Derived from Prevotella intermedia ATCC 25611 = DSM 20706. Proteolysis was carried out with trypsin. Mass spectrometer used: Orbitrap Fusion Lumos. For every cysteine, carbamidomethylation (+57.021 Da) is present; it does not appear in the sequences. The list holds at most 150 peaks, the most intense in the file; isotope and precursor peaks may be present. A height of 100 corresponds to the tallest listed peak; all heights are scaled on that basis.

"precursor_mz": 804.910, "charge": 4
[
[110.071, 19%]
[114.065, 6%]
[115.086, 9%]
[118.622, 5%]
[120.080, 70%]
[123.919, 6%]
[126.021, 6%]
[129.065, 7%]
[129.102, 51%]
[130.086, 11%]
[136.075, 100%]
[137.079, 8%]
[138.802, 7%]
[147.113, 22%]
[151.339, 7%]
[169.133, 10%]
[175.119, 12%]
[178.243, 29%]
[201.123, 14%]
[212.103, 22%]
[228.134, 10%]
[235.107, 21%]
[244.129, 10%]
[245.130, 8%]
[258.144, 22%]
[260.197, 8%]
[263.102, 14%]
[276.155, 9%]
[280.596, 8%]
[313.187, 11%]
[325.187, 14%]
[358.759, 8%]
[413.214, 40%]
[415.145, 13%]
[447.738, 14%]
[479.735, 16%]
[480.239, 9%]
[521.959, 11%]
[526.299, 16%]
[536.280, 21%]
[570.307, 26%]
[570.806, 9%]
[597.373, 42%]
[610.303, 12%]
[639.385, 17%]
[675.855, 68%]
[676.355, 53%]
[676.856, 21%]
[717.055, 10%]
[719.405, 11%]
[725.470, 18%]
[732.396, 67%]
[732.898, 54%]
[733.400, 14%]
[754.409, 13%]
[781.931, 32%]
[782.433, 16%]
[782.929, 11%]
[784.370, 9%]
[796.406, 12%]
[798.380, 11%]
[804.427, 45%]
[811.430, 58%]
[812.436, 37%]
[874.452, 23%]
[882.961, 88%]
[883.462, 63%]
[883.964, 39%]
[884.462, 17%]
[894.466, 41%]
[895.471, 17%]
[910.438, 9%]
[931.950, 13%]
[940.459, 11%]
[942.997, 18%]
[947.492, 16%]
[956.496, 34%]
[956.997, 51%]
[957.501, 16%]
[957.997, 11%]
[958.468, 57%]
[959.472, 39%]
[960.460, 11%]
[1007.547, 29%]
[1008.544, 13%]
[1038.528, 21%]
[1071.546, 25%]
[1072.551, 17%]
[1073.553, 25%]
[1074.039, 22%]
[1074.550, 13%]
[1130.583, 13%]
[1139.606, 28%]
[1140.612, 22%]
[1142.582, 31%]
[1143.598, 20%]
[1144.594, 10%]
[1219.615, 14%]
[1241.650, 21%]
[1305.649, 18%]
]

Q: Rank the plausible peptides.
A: KGVAQIKPDSDPNIVSDFYAIM[Oxidation]GDILHEK
Probability correct: 0.99

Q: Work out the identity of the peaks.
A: 147.11 [y1]; 276.16 [y2]; 413.21 [y3]; 526.30 [y4]; 639.39 [y5]; 754.41 [y6]; 811.43 [y7]; 958.47 [y8]; 479.74 [y8^2+]; 1071.55 [y9]; 536.28 [y9^2+]; 1142.58 [y10]; 1305.65 [y11]; 784.37 [y13^2+]; 597.37 [b6]; 725.47 [b7]; 313.19 [b9^3+]; 1139.61 [b11]; 570.31 [b11^2+]; 675.86 [b13^2+]; 732.40 [b14^2+]; 781.93 [b15^2+]; 882.96 [b17^2+]; 956.50 [b18^2+]; 1073.55 [b20^2+]; 129.10 [y1-18]; 130.09 [y1-17]; 258.14 [y2-18]; 894.47 [y8-64]; 940.46 [y8-18]; 447.74 [y8-64^2+]; 1241.65 [y11-64]; 1007.55 [b10-17]; 874.45 [b17-17^2+]; 947.49 [b18-18^2+]; 212.10 [int PN]; 228.13 [int NI]; 235.11 [int YA]; 263.10 [int DF]; 325.19 [int PNI]; 415.15 [int PDSD]; 110.07 [imm. H]; 120.08 [imm. F]; 136.08 [imm. Y]; 137.08 [imm. Y M+1]; 480.24 [y8^2+ M+1]; 570.81 [b11^2+ M+1]; 676.36 [b13^2+ M+1]; 676.86 [b13^2+ M+2]; 732.90 [b14^2+ M+1]; 733.40 [b14^2+ M+2]; 782.43 [b15^2+ M+1]; 782.93 [b15^2+ M+2]; 812.44 [y7 M+1]; 883.46 [b17^2+ M+1]; 883.96 [b17^2+ M+2]; 884.46 [b17^2+ M+3]; 895.47 [y8-64 M+1]; 957.00 [b18^2+ M+1]; 957.50 [b18^2+ M+2]; 958.00 [b18^2+ M+3]; 959.47 [y8 M+1]; 1008.54 [b10-17 M+1]; 1072.55 [y9 M+1]; 1140.61 [b11 M+1]

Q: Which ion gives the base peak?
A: Ion imm. Y is the peak at m/z 136.075: the immonium ion of tyrosine.

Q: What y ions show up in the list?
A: y1, y2, y3, y4, y5, y6, y7, y8, y9, y10, y11 and y13.

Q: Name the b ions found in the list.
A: b6, b7, b9, b11, b13, b14, b15, b17, b18 and b20.